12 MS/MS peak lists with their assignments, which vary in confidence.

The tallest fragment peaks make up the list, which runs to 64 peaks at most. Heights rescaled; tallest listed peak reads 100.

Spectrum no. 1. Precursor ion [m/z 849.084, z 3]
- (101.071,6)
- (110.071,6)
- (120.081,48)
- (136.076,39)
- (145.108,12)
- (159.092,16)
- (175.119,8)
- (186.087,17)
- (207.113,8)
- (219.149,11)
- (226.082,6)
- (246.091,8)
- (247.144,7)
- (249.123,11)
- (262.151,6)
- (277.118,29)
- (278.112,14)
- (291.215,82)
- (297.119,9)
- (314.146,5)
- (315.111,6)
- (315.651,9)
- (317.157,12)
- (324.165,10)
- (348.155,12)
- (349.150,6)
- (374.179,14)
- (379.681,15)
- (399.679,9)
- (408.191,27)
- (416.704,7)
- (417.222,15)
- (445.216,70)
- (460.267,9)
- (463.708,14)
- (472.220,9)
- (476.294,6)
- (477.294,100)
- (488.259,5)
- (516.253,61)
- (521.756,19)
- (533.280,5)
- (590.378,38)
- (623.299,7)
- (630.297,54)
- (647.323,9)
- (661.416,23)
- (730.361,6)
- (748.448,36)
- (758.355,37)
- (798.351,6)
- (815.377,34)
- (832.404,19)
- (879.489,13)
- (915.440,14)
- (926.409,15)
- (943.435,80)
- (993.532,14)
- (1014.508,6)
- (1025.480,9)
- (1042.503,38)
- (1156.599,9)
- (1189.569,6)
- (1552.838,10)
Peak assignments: {"291.22": "y1+ +K(+144.10)", "477.29": "y2+ +W", "590.38": "y3+ +L", "661.42": "y4+ +A", "748.45": "y5+ +S", "879.49": "y6+ +M", "993.53": "y7+ +N", "1156.60": "y8+ +Y", "317.16": "b2+ +(+144.10)-GD", "374.18": "b3+ +G", "445.22": "b4+ +A", "516.25": "b5+ +A", "630.30": "b6+ +N", "758.36": "b7+ +Q", "815.38": "b8+ +G", "943.44": "b9+ +Q", "1042.50": "b10+ +V", "1189.57": "b11+ +F", "460.27": "y2-NH3+", "488.26": "y7-H2O++", "798.35": "b8-NH3+", "926.41": "b9-NH3+", "1025.48": "b10-NH3+", "417.22": "a4+", "730.36": "a7+", "915.44": "a9+", "1014.51": "a10+", "186.09": "int. AN", "219.15": "int. VF-CO", "246.09": "int. NM", "247.14": "int. VF", "249.12": "int. FE-CO", "277.12": "int. FE", "278.11": "int. YN", "314.15": "int. ANQ", "348.16": "int. FEA", "349.15": "int. AYN", "101.07": "immonium Q", "120.08": "immonium F", "136.08": "immonium Y", "159.09": "immonium W", "145.11": "tag ion"}
Candidates, best first:
  (+144.10)-GDGAANQGQVFEAYNMSALWK(+144.10) (0.99)

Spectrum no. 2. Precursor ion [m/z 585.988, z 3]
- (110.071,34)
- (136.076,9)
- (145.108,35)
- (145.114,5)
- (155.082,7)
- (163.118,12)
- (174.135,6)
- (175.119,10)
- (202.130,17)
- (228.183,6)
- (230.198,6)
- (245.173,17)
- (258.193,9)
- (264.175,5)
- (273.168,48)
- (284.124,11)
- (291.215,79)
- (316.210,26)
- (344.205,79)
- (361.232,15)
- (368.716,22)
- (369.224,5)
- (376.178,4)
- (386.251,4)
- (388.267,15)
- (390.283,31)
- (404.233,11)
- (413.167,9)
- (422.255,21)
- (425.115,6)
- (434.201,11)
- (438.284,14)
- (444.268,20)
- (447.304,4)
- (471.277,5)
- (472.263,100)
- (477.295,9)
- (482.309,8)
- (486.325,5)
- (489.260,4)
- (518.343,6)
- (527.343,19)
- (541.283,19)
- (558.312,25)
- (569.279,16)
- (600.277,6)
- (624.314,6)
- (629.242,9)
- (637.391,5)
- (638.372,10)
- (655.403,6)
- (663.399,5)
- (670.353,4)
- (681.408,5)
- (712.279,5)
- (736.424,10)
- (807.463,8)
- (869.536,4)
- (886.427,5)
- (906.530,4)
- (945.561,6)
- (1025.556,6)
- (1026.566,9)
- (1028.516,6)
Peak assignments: {"291.22": "y1+ +K(+144.10)", "390.28": "y2+ +V", "527.34": "y3+ +H", "264.18": "y3++", "655.40": "y4+ +Q", "869.54": "y6+ +TI", "258.19": "b1+ +(+144.10)-I", "670.35": "b5+", "886.43": "b7+ +TD", "637.39": "y4-H2O+", "638.37": "y4-NH3+", "230.20": "a1+", "284.12": "int. PGE", "413.17": "int. PGEE", "629.24": "int. PGEETD", "110.07": "immonium H", "145.11": "tag ion"}
Candidates, best first:
  (+144.10)-IPGEETDTIQHVK(+144.10) as its M+1 isotope (0.99)

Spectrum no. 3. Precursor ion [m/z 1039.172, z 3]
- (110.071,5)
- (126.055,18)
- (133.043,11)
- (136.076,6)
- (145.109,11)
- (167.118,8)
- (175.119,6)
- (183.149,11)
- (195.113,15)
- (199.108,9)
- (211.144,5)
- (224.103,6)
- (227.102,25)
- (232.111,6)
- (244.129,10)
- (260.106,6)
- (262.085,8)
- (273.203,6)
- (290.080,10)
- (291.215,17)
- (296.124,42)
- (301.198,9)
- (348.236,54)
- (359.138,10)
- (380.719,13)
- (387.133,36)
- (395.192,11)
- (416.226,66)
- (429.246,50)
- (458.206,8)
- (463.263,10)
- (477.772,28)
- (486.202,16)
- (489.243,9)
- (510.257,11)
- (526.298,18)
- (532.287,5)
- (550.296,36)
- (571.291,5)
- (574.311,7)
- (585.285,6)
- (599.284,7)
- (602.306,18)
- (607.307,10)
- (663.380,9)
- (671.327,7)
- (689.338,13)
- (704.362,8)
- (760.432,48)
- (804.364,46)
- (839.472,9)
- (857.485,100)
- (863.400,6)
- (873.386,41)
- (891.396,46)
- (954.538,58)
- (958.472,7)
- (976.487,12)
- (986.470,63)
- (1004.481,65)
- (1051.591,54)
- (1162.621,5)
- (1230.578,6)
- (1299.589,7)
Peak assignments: {"291.22": "y1+ +K(+144.10)", "348.24": "y2+ +G", "463.26": "y3+ +N(+0.98)", "550.30": "y4+ +S", "663.38": "y5+ +I", "760.43": "y6+ +P", "380.72": "y6++", "857.49": "y7+ +P", "429.25": "y7++", "954.54": "y8+ +P", "477.77": "y8++", "1051.59": "y9+ +P", "526.30": "y9++", "301.20": "b2+ +(+144.10)-GV", "416.23": "b3+ +D", "602.31": "b4+ +W", "689.34": "b5+ +S", "804.36": "b6+ +D", "891.40": "b7+ +S", "1004.48": "b8+ +L", "1230.58": "b10+ +PE", "532.29": "y4-H2O+", "839.47": "y7-H2O+", "1162.62": "y10-H2O+", "671.33": "b5-H2O+", "873.39": "b7-H2O+", "986.47": "b8-H2O+", "273.20": "a2+", "574.31": "a4+", "863.40": "a7+", "976.49": "a8+", "167.12": "int. PP-CO", "183.15": "int. LP-CO", "195.11": "int. PP", "199.11": "int. PE-CO", "211.14": "int. LP", "227.10": "int. PE", "232.11": "int. C(+57.02)V-CO", "260.11": "int. C(+57.02)V", "262.09": "int. TC(+57.02)", "290.08": "int. EC(+57.02)", "387.13": "int. PEC(+57.02)", "486.20": "int. PEC(+57.02)V", "510.26": "int. PPISN(+0.98)", "599.28": "int. PEC(+57.02)VI", "607.31": "int. PPPISN(+0.98)", "133.04": "immonium C(cam)", "145.11": "tag ion"}
Candidates, best first:
  (+144.10)-GVDWSDSLPEC(+57.02)VIATC(+57.02)EPPPPISN(+0.98)GK(+144.10) as its M+1 isotope (0.90)

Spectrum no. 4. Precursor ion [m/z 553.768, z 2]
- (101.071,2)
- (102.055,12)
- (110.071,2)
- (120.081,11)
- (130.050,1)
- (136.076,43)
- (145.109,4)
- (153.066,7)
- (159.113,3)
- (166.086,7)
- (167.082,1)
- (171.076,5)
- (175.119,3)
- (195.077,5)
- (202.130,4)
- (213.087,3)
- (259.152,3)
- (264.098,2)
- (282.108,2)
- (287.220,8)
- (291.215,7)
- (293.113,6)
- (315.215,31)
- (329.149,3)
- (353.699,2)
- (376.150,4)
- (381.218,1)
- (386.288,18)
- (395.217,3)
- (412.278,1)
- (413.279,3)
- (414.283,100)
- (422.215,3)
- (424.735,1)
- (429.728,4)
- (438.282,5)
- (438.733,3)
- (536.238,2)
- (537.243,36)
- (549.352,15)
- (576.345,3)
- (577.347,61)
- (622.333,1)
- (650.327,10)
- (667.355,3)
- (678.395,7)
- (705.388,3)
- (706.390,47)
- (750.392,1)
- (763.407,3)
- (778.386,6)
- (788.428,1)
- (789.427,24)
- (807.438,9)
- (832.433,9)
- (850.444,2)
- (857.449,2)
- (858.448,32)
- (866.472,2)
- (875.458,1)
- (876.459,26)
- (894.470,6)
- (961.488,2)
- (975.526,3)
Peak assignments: {"166.09": "y1+ +F", "329.15": "y2+ +Y", "259.15": "b1+ +(+144.10)-N", "422.22": "b2+ +Y", "537.24": "b3+ +D", "650.33": "b4+ +I", "778.39": "b5+ +Q", "622.33": "a4+", "750.39": "a5+", "101.07": "immonium Q", "120.08": "immonium F", "136.08": "immonium Y", "145.11": "tag ion"}
Candidates, best first:
  (+144.10)-NYDIQYF (0.70)
  other (0.30)

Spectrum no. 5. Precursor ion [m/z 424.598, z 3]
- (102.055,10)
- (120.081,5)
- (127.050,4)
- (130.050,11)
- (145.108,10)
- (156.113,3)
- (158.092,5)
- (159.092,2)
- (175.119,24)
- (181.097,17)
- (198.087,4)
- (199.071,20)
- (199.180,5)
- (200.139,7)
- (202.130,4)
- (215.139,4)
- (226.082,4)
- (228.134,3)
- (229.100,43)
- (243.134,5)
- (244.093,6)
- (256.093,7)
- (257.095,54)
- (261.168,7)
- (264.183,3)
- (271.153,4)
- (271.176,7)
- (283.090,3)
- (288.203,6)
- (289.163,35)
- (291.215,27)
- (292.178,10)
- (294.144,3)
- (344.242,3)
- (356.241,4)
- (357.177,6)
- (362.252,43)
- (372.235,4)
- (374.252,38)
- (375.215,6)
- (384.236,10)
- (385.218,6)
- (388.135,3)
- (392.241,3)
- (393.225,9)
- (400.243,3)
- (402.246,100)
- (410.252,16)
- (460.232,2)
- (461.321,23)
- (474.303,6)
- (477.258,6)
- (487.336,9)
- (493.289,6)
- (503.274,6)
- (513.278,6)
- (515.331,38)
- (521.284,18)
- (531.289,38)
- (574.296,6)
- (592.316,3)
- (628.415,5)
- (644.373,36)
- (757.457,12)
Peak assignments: {"175.12": "y1+ +R", "288.20": "y2+ +L", "402.25": "y3+ +N", "531.29": "y4+ +E", "644.37": "y5+ +L", "757.46": "y6+ +I", "243.13": "b2+ +EI", "515.33": "b3+ +K(+144.10)", "628.42": "b4+ +I", "158.09": "y1-NH3+", "271.18": "y2-NH3+", "384.24": "y3-H2O+", "385.22": "y3-NH3+", "513.28": "y4-H2O+", "362.25": "b5-H2O++", "102.06": "a1+", "215.14": "a2+", "487.34": "a3+", "200.14": "int. NL-CO", "226.08": "int. EN-H2O", "228.13": "int. NL", "244.09": "int. EN", "357.18": "int. LEN", "145.11": "tag ion"}
Candidates, best first:
  EIK(+144.10)ILENLR (0.99)

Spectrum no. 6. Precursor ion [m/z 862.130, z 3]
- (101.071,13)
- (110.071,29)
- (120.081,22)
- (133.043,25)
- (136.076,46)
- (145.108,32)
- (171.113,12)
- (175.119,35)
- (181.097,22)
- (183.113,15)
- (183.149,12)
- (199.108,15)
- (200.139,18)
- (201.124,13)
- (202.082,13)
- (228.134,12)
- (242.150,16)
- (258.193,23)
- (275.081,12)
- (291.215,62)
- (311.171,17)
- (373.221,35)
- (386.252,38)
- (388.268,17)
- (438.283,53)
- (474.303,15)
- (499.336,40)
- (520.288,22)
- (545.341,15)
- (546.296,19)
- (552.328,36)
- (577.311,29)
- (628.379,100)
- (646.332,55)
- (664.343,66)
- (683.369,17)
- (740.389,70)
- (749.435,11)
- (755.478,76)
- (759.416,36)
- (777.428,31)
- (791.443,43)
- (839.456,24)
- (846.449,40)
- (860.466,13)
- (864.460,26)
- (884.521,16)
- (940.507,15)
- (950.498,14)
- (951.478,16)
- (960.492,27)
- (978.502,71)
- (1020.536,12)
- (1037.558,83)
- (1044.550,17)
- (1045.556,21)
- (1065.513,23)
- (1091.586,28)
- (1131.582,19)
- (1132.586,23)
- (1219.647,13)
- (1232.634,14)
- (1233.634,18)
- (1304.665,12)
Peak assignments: {"291.22": "y1+ +K(+144.10)", "438.28": "y2+ +F", "552.33": "y3+ +N", "683.37": "y4+ +M", "740.39": "y5+ +G", "839.46": "y6+ +V", "940.51": "y7+ +T", "1037.56": "y8+ +P", "258.19": "b1+ +(+144.10)-L", "373.22": "b2+ +D", "520.29": "b3+ +F", "577.31": "b4+ +G", "664.34": "b5+ +S", "777.43": "b6+ +L", "864.46": "b7+ +S", "978.50": "b8+ +N", "1091.59": "b9+ +L", "1219.65": "b10+ +Q", "1020.54": "y8-NH3+", "646.33": "b5-H2O+", "759.42": "b6-H2O+", "846.45": "b7-H2O+", "960.49": "b8-H2O+", "749.44": "a6+", "171.11": "int. PT-CO", "181.10": "int. PT-H2O", "183.11": "int. SL-H2O", "199.11": "int. PT", "200.14": "int. NL-CO", "201.12": "int. SL", "202.08": "int. SN", "228.13": "int. NL", "242.15": "int. LQ", "101.07": "immonium Q", "120.08": "immonium F", "145.11": "tag ion"}
Candidates, best first:
  (+144.10)-LDFGSLSNLQVTQPTVGMNFK(+144.10) (0.99)

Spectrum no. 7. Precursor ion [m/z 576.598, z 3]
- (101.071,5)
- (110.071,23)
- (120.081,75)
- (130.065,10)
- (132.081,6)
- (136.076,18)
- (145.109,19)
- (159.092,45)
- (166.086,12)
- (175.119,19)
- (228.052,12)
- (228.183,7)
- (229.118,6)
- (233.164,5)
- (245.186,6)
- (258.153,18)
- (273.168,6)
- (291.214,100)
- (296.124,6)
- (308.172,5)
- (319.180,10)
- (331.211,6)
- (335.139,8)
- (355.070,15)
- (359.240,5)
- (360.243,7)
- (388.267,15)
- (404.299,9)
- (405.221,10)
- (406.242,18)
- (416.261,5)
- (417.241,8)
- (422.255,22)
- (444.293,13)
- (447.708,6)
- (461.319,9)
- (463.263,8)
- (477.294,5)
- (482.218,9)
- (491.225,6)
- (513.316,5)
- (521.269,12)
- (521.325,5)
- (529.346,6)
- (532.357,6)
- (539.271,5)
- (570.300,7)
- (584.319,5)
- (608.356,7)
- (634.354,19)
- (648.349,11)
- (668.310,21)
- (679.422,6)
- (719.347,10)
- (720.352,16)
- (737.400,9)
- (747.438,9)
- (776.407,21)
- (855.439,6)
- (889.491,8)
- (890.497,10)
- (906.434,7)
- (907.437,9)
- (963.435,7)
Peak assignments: {"166.09": "y1+ +F", "963.44": "y7+", "273.17": "b1+ +(+144.10)-Q", "539.27": "b3+ +HE", "668.31": "b4+ +E", "447.71": "b6++ +PE", "491.23": "b7++ +S", "482.22": "b7-H2O++", "101.07": "immonium Q", "110.07": "immonium H", "120.08": "immonium F", "159.09": "immonium W", "145.11": "tag ion"}
Candidates, best first:
  (+144.10)-QHEEPESFFTWF (0.75)
  other (0.25)

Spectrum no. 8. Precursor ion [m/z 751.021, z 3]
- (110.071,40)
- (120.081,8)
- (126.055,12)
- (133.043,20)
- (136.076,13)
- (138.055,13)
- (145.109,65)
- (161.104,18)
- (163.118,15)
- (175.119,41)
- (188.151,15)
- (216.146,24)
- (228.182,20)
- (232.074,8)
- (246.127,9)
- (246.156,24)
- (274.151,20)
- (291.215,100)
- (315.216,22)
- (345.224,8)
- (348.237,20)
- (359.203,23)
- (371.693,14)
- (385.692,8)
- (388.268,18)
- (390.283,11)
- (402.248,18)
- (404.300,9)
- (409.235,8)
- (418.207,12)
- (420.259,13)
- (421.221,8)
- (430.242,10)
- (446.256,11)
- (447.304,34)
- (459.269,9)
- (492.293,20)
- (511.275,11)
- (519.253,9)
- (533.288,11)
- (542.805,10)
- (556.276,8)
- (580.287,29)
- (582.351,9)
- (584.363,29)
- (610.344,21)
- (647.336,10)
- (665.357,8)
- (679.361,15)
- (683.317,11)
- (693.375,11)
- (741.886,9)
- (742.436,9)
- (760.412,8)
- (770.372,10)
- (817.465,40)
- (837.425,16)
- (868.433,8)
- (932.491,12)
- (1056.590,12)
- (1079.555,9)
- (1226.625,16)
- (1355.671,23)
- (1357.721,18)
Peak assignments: {"291.22": "y1+ +K(+144.10)", "420.26": "y2+ +E", "580.29": "y3+ +C(+57.02)", "693.38": "y4+ +I", "837.43": "y6+ +GS", "511.28": "b3+ +(+144.10)-HTQ", "610.34": "b4+ +V", "770.37": "b5+ +C(+57.02)", "385.69": "b5++", "402.25": "y2-H2O+", "519.25": "b8-H2O++", "582.35": "a4+", "110.07": "immonium H", "133.04": "immonium C(cam)", "145.11": "tag ion"}
Candidates, best first:
  (+144.10)-HTQVC(+57.02)IN(+0.98)GQC(+57.02)AGSIC(+57.02)EK(+144.10) (0.85)
  other (0.15)

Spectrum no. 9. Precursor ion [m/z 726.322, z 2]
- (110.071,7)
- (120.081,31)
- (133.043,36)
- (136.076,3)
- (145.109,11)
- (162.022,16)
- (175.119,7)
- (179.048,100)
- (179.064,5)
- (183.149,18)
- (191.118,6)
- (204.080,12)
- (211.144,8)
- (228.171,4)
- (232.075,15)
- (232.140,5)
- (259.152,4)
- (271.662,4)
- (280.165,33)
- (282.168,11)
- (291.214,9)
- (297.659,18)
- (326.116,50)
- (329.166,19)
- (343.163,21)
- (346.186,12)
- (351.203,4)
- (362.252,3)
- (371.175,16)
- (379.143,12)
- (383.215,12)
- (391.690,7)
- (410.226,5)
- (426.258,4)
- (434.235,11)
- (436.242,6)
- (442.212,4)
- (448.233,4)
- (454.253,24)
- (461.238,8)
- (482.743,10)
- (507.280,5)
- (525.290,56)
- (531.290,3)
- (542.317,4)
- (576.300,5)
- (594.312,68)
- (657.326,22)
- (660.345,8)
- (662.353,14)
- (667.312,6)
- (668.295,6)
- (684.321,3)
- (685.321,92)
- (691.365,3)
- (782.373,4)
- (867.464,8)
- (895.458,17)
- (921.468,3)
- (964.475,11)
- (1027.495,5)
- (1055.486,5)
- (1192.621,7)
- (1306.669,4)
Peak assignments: {"179.05": "y1+ +C(+57.02)", "326.12": "y2+ +F", "282.17": "b1+ +(+144.10)-H", "383.22": "b2+ +T", "454.25": "b3+ +A", "525.29": "b4+ +A", "685.32": "b5+ +C(+57.02)", "343.16": "b5++", "782.37": "b6+ +P", "391.69": "b6++", "895.46": "b7+ +L", "448.23": "b7++", "1055.49": "b8+ +C(+57.02)", "379.14": "y3-H2O+", "436.24": "b3-H2O+", "507.28": "b4-H2O+", "667.31": "b5-H2O+", "426.26": "a3+", "657.33": "a5+", "867.46": "a7+", "1027.50": "a8+", "183.15": "int. PL-CO", "204.08": "int. AC(+57.02)-CO", "211.14": "int. PL", "232.08": "int. AC(+57.02)", "371.18": "int. C(+57.02)PL", "442.21": "int. AC(+57.02)PL", "110.07": "immonium H", "120.08": "immonium F", "133.04": "immonium C(cam)", "145.11": "tag ion"}
Candidates, best first:
  (+144.10)-HTAAC(+57.02)PLC(+57.02)AFC(+57.02) (0.99)

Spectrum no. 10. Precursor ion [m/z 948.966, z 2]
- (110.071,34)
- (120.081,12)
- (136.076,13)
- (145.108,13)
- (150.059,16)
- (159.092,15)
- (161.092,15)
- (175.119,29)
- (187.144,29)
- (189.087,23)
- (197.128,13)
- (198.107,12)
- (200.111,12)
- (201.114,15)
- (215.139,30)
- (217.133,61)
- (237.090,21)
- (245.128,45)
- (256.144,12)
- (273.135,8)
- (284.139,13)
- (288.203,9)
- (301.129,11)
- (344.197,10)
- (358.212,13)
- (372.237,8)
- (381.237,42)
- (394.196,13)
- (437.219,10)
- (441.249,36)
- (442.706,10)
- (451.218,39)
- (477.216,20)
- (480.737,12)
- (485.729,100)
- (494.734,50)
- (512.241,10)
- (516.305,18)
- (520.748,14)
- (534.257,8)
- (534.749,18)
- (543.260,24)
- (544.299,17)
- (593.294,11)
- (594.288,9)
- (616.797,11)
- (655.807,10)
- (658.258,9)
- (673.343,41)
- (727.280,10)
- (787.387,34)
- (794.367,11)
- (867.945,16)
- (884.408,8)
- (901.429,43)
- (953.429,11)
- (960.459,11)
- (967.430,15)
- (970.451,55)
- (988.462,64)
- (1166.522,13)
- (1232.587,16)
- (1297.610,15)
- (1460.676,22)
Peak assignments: {"150.06": "y1+ +M", "237.09": "y2+ +S", "451.22": "y4+ +IT", "381.24": "b2+ +(+144.10)-VH", "544.30": "b3+ +Y", "673.34": "b4+ +E", "787.39": "b5+ +N", "901.43": "b6+ +N", "988.46": "b7+ +S", "494.73": "b7++", "543.26": "b8++ +P", "1232.59": "b9+ +F", "616.80": "b9++", "534.26": "y5-H2O+", "884.41": "b6-NH3+", "970.45": "b7-H2O+", "485.73": "b7-H2O++", "534.75": "b8-NH3++", "516.31": "a3+", "161.09": "int. TS-CO", "187.14": "int. LT-CO", "189.09": "int. TS", "197.13": "int. LT-H2O", "215.14": "int. LT", "217.13": "int. PF-CO", "245.13": "int. PF", "273.14": "int. HY-CO", "301.13": "int. HY", "358.21": "int. PFL", "110.07": "immonium H", "120.08": "immonium F", "136.08": "immonium Y", "145.11": "tag ion"}
Candidates, best first:
  (+144.10)-VHYENNSPFLTITSM (0.99)

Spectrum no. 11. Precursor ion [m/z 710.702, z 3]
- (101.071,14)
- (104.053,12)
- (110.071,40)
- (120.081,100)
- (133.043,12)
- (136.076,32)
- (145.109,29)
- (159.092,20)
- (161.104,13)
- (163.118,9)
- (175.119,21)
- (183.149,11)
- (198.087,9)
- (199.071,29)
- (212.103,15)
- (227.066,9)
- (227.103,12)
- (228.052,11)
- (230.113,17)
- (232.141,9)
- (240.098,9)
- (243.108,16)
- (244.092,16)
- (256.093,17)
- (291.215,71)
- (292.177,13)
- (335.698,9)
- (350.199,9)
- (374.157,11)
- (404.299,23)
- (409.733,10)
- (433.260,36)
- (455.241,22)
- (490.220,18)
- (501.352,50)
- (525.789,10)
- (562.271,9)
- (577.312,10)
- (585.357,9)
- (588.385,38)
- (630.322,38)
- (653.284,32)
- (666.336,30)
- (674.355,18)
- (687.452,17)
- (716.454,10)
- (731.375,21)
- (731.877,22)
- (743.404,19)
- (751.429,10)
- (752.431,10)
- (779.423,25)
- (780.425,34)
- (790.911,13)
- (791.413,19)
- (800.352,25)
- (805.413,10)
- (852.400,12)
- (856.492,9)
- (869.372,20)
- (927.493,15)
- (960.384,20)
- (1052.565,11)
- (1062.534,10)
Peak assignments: {"291.22": "y1+ +K(+144.10)", "404.30": "y2+ +I", "501.35": "y3+ +P", "588.39": "y4+ +S", "687.45": "y5+ +V", "490.22": "b3+ +(+144.10)-NAC(+57.02)", "653.28": "b4+ +Y", "800.35": "b5+ +F", "960.38": "b6+ +C(+57.02)", "101.07": "immonium Q", "120.08": "immonium F", "133.04": "immonium C(cam)", "136.08": "immonium Y", "145.11": "tag ion"}
Candidates, best first:
  (+144.10)-NAC(+57.02)YFC(+57.02)LEQLVSPIK(+144.10) (0.99)

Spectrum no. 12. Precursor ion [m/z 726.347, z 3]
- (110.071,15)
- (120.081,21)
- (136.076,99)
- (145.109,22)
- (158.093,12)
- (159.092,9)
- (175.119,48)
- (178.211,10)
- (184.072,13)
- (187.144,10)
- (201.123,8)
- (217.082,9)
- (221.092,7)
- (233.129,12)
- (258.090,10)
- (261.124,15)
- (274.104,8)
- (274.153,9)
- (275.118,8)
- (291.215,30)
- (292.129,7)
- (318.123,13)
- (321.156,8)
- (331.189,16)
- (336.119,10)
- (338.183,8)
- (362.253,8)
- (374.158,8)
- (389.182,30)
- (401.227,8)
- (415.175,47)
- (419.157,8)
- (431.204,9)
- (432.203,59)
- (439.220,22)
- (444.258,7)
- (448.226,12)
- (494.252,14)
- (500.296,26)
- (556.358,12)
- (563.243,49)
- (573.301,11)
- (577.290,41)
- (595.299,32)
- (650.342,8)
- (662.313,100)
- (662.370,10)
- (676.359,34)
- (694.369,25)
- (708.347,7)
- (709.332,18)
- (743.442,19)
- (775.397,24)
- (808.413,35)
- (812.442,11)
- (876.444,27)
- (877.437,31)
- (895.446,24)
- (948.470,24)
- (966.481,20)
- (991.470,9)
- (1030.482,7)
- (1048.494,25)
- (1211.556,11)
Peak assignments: {"175.12": "y1+ +R", "432.20": "y3+ +PC(+57.02)", "563.24": "y4+ +M", "662.31": "y5+ +V", "775.40": "y6+ +I", "876.44": "y7+ +T", "991.47": "y8+ +D", "1048.49": "y9+ +G", "1211.56": "y10+ +Y", "331.19": "b1+ +(+144.10)-W", "494.25": "b2+ +Y", "595.30": "b3+ +T", "694.37": "b4+ +V", "808.41": "b5+ +N", "895.45": "b6+ +S", "966.48": "b7+ +A", "158.09": "y1-NH3+", "318.12": "y2-NH3+", "415.18": "y3-NH3+", "1030.48": "y9-H2O+", "577.29": "b3-H2O+", "676.36": "b4-H2O+", "877.44": "b6-H2O+", "948.47": "b7-H2O+", "201.12": "int. TV", "217.08": "int. DT", "221.09": "int. YG", "258.09": "int. PC(+57.02)", "274.10": "int. GDT", "292.13": "int. AYG", "336.12": "int. YGD", "136.08": "immonium Y", "159.09": "immonium W", "145.11": "tag ion"}
Candidates, best first:
  (+144.10)-WYTVNSAYGDTIVMPC(+57.02)R (0.99)

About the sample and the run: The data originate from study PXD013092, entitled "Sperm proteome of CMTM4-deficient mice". This one is from Mus musculus. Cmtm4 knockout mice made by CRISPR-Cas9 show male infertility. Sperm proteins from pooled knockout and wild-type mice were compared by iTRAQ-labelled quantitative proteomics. Sample conditions: material: sperm; itraq mix: Cmtm4 knockout and wild type. Peptides were produced with trypsin as the protease. MS instrument: Q Exactive.